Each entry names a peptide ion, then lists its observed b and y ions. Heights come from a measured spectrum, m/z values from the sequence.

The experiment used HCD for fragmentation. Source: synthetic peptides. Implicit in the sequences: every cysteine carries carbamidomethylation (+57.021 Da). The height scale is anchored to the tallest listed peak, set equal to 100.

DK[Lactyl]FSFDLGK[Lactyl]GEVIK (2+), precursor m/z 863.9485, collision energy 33
147.11 18 y(1)
260.20 12 y(2)
316.15 100 b(2)
359.27 9 y(3)
463.22 38 b(3)
488.31 5 y(4)
545.33 32 y(5)
550.25 4 b(4)
697.32 3 b(5)
745.45 11 y(6)
802.47 42 y(7)
806.44 2 y(13)++
812.35 2 b(6)
915.55 29 y(8)
925.43 3 b(7)
1030.58 32 y(9)
1177.65 23 y(10)
1264.68 47 y(11)
1411.75 37 y(12)

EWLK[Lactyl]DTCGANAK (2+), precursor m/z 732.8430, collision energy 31
147.11 18 y(1)
218.15 16 y(2)
316.13 100 b(2)
332.19 26 y(3)
403.23 9 y(4)
423.21 1 b(6)++
460.25 36 y(5)
531.73 1 b(8)++
629.33 2 b(4)
744.36 1 b(5)
845.40 1 b(6)
1005.43 1 b(7)

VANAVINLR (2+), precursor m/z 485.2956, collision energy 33
171.11 8 b(2)
175.12 19 y(1)
285.16 100 b(3)
288.20 9 y(2)
307.70 2 y(5)++
356.19 41 b(4)
455.26 2 b(5)
568.35 2 b(6)
614.40 82 y(5)
685.44 40 y(6)

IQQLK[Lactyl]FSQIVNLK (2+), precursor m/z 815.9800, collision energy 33
147.11 33 y(1)
242.15 100 b(2)
260.20 17 y(2)
370.21 66 b(3)
374.24 47 y(3)
473.31 45 y(4)
483.29 10 b(4)
586.39 19 y(5)
683.41 6 b(5)
714.45 13 y(6)
801.48 44 y(7)
948.55 67 y(8)
1148.67 53 y(9)
1261.75 32 y(10)
1371.76 8 b(11)
1389.81 29 y(11)